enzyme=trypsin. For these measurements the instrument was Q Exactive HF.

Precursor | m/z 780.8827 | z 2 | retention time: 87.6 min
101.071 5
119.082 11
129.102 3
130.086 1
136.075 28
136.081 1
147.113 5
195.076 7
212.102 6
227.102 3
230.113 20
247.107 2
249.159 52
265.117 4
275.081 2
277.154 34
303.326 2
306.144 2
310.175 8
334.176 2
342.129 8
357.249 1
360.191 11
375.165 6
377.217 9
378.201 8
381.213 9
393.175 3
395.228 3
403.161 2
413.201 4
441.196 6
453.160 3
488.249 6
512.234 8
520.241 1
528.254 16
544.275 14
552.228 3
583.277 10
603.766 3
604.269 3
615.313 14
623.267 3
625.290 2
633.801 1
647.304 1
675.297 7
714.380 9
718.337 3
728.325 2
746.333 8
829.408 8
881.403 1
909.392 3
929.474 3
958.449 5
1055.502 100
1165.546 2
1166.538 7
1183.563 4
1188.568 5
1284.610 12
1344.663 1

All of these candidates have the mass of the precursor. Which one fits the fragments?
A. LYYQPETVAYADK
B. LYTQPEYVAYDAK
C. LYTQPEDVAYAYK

Which one? C, LYTQPEDVAYAYK.

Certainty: confident
Explained peaks: {"imm Q": 101.07, "y1-18": 129.10, "y1-17": 130.09, "imm Y": 136.08, "y1": 147.11, "int(TQ-18)": 212.10, "int(PE)": 227.10, "int(TQ)": 230.11, "int(YT-18)": 247.11, "a2": 249.16, "int(YT)": 265.12, "b2": 277.15, "int(AYA)": 306.14, "y2": 310.18, "int(VAY)": 334.18, "int(PED)": 342.13, "b3-18": 360.19, "int(YTQ-18)": 375.17, "b3": 378.20, "y3": 381.21, "int(YTQ)": 393.18, "int(PEDV)": 441.20, "b4-18": 488.25, "int(PEDVA)": 512.23, "y9^2": 528.25, "y4": 544.28, "y10-18^2": 583.28, "y5": 615.31, "y11-18^2": 633.80, "int(PEDVAY)": 675.30, "y6": 714.38, "y7": 829.41, "y8": 958.45, "y9": 1055.50, "y10-18": 1165.55, "y10-17": 1166.54, "y10": 1183.56, "y11": 1284.61}